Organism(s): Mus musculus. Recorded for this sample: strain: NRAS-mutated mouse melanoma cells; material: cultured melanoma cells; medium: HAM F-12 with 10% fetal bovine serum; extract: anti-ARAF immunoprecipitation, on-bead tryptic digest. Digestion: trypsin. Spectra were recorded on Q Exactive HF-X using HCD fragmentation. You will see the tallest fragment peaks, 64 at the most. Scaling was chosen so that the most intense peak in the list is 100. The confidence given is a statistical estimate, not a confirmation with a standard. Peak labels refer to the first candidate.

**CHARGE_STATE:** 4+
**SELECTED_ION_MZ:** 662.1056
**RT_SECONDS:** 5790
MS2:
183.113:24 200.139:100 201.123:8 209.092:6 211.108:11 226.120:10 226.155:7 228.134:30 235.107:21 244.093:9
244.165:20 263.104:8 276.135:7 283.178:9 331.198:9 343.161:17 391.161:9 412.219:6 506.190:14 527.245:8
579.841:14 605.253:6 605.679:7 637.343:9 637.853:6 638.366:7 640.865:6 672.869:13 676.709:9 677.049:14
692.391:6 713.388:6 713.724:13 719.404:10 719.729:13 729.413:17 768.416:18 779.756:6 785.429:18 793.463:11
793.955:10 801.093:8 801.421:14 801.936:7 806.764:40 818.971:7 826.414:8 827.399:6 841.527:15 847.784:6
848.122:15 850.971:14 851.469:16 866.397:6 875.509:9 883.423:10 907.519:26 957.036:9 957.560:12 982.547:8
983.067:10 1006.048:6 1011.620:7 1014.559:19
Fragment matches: 244.165 [y2 +PK], 331.198 [y3 +S], 841.527 [y8], 1011.620 [y10 +GI], 579.841 [y11^2 +M(+15.99)], 637.343 [y12^2 +D], 672.869 [y13^2 +A], 729.413 [y14^2 +L], 793.463 [y15^2 +K], 850.971 [y16^2 +D], 907.519 [y17^2 +L], 957.036 [y18^2 +V], 638.366 [y18^3], 1014.559 [y19^2 +D], 676.709 [y19^3], 719.404 [y20^3 +Q], 768.416 [y21^3 +F], 806.764 [y22^3 +D], 228.134 [b2 +NL], 343.161 [b3 +D], 801.421 [b22^3], 226.155 [y2-18], 640.865 [y13-64^2], 818.971 [y16-64^2], 875.509 [y17-64^2], 1006.048 [y19-17^2], 211.108 [b2-17], 200.139 [a2], 235.107 [internal-DF-28], 244.093 [internal-QD], 263.104 [internal-DF], 276.135 [internal-FQ], 391.161 [internal-DFQ], 506.190 [internal-DFQD], 677.049 [y19^3 isotope], 851.469 [y16^2 isotope]
Peptide: NLDFQDVLDKLADM(+15.99)GIAIRVASPK
Estimated confidence: confident
Modifications: oxidation on M14
Calculated monoisotopic mass: 2644.3894 Da
Precursor error: +1.5 ppm
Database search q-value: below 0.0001
Protein match: RNA-splicing ligase RtcB homolog (Rtcb, Q99LF4)
Protein positions: 442-465
Species: Mus musculus
Measured neutral mass: 2644.393 Da